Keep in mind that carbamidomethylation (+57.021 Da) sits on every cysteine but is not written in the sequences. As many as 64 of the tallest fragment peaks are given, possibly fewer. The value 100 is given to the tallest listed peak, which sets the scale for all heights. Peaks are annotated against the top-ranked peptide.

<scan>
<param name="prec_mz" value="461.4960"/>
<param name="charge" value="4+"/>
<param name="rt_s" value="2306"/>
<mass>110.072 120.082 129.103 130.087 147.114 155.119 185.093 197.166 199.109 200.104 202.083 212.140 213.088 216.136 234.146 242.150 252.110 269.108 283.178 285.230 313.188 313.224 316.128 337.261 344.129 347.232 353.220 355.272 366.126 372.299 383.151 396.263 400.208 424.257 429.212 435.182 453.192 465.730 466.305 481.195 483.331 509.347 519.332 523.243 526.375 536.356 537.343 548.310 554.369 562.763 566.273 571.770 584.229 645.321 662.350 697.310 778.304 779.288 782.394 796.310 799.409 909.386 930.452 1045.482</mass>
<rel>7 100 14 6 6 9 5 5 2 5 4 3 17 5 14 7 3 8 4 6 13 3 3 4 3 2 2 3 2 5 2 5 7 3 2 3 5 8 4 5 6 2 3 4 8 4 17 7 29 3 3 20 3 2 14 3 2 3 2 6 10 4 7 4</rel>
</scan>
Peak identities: 147.114: y1 | 234.146: y2 | 347.232: y3 | 548.310: y5 | 662.350: y6 | 799.409: y7 | 400.208: y7^2+ | 930.452: y8 | 465.730: y8^2+ | 1045.482: y9 | 523.243: y9^2+ | 571.770: y10^2+ | 355.272: b3 | 483.331: b4 | 554.369: b5 | 129.103: y1-18 | 130.087: y1-17 | 216.136: y2-18 | 645.321: y6-17 | 562.763: y10-18^2+ | 337.261: b3-18 | 466.305: b4-17 | 536.356: b5-18 | 537.343: b5-17 | 526.375: a5 | 185.093: int. PD-28 | 200.104: int. QA | 202.083: int. NS | 213.088: int. PD | 242.150: int. LQ | 252.110: int. HN | 269.108: int. MH | 313.188: int. LQA | 316.128: int. NSN | 344.129: int. PDM | 383.151: int. MHN | 429.212: int. NSNI | 110.072: Imm-H | 120.082: Imm-F
Peptide call: KILQAFPDMHNSNISK - confident, 99%
Elemental formula: C81H131N23O24S
Cleavages seen: 12 of 15
Order taken from the database: K1-L3, S12-N13

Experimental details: Organism: Homo sapiens. enzyme=trypsin. Fragmentation | HCD.